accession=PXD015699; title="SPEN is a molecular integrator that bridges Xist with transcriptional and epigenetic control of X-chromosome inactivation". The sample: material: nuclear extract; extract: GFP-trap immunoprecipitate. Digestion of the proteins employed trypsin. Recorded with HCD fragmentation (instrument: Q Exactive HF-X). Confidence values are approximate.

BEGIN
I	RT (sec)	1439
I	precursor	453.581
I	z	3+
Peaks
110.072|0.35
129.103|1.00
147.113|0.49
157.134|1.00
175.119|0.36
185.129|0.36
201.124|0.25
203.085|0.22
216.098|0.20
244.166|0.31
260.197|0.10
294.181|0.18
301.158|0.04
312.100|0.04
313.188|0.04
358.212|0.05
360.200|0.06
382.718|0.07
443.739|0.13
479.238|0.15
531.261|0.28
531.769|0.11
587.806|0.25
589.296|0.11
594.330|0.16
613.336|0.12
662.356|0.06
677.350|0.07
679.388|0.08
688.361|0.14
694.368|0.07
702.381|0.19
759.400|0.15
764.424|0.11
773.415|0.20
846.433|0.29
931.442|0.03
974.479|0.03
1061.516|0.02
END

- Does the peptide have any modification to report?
  No, there is none to report.

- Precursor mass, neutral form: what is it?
  1357.721 Da, found by subtracting 1.00728 from the m/z and multiplying the difference by 3.

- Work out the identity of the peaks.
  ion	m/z
y1 +K	147.113
y2 +P	244.166
y3 +N	358.212
y6 +SDK	688.361
y7 +A	759.400
y8 +S	846.433
y10 +SQ	1061.516
y10^2	531.261
y11^2 +L	587.806
b2 +AL	185.129
y1-18	129.103
y9-17^2	479.238
a2	157.134
internal LS	201.124
internal SQ	216.098

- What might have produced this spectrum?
  ALLSQSASDKNPK
Match confidence: high
Competing matches: -

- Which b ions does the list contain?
  b2.

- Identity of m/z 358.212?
  The peak at m/z 358.212 belongs to y3, i.e. the last 3 residues (NPK), charge 1+.

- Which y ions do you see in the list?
  y1, y2, y3, y6, y7, y8, y10 and y11.